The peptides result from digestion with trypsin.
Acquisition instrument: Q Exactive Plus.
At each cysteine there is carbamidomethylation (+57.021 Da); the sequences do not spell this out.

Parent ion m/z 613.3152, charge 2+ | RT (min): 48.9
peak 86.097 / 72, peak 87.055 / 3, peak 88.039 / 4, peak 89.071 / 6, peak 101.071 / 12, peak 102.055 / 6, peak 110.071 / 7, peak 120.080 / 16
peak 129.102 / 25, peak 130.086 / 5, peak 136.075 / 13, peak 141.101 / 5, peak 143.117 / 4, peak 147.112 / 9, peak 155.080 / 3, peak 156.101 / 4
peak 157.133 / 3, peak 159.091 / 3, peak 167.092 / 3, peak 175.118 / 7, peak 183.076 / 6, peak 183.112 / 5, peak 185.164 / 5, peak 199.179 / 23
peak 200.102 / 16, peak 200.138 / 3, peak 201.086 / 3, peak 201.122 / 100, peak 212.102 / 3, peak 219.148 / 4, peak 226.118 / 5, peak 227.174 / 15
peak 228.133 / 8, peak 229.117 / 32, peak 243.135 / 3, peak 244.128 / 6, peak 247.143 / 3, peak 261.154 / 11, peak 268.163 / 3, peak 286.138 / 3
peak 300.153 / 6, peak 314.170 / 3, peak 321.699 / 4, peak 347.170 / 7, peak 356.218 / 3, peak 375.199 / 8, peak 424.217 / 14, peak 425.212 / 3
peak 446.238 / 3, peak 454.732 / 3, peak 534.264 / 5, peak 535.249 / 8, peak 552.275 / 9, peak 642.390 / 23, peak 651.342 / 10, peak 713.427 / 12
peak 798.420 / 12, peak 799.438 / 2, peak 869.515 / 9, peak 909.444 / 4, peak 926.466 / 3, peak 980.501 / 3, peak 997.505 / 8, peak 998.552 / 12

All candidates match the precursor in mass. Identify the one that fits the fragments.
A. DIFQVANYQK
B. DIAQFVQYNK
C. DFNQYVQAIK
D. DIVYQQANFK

B, DIAQFVQYNK. How many b and y ions does each candidate match? 4 for A, 9 for B, 1 for C and 3 for D.

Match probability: 99%
Labelled peaks: y1 (147.112); y2 (261.154); y3 (424.217); y4 (552.275); y5 (651.342); y7 (926.466); y8 (997.505); b2 (229.117); b3 (300.153); y1-H2O (129.102); y1-NH3 (130.086); y2-NH3 (244.128); y4-H2O (534.264); y4-NH3 (535.249); y7-NH3 (909.444); a1 (88.039); a2 (201.122); internal AQ (200.102); internal VQ-CO (200.138); internal FV-CO (219.148); internal VQ (228.133); internal FV (247.143); internal AQF (347.170); internal QFV (375.199); internal AQFV (446.238); immonium L/I (86.097); immonium N (87.055); immonium Q (101.071); immonium F (120.080); immonium Y (136.075)